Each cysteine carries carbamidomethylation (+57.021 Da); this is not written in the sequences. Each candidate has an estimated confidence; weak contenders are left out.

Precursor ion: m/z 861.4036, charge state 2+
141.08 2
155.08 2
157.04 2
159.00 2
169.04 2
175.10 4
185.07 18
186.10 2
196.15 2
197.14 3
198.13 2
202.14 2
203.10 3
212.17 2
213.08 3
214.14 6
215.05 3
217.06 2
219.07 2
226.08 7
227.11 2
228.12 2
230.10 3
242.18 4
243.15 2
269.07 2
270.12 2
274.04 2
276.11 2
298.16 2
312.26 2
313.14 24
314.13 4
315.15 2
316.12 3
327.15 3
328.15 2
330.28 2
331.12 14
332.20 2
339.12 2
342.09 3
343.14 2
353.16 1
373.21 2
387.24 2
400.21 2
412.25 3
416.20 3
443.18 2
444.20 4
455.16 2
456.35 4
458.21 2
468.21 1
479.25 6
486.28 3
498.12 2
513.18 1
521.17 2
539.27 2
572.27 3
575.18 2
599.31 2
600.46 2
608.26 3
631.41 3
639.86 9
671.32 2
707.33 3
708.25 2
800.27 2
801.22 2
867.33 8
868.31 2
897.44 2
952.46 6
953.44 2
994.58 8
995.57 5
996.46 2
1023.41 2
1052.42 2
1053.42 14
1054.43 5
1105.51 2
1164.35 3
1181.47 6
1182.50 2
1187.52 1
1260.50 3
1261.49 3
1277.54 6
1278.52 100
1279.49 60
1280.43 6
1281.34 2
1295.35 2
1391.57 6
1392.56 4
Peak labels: 316.12 = y2 +MR[Label:13C(6)15N(4)], 479.25 = y3 +Y, 608.26 = y4 +E, 707.33 = y5 +V, 867.33 = y6 +C, 1053.42 = y7 +W, 1181.47 = y8 +Q, 1278.52 = y9 +P, 639.86 = y9 2+, 1391.57 = y10 +I, 203.10 = b2 +TT, 331.12 = b3 +Q, 444.20 = b4 +I, 298.16 = y2-H2O, 1164.35 = y8-NH3, 1260.50 = y9-H2O, 1261.49 = y9-NH3, 313.14 = b3-H2O, 175.10 = a2, 416.20 = a4, 185.07 = y1 or b2-H2O, 868.31 = y6 13C, 1054.43 = y7 13C, 1182.50 = y8 13C, 1279.49 = y9 13C, 1392.56 = y10 13C
Proposed peptide: TTQIPQWCVEYMR[Label:13C(6)15N(4)] - very strong, 99%
Modified residues: a heavy SILAC label on R13 | Chemical formula: C69[13C]6H114N16[15N]4O22S2 | Calculated monoisotopic mass: 1720.7941 Da | Mass error: -0.8 ppm | Explained intensity: 63% | Backbone bonds with an ion: 10 of 12 | Protein match: ATP-dependent RNA helicase DHX15 (DHX15, O43143) | Species: Homo sapiens | Measured neutral mass: 1720.793 Da | Order not fixed by the main ion series: M12-R13

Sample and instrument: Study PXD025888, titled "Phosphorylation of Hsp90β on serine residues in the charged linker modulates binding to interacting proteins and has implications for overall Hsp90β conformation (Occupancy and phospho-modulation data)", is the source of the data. Source species: Homo sapiens. Run on Orbitrap Fusion. Low-resolution MS/MS; allow 0.5 m/z on fragment masses.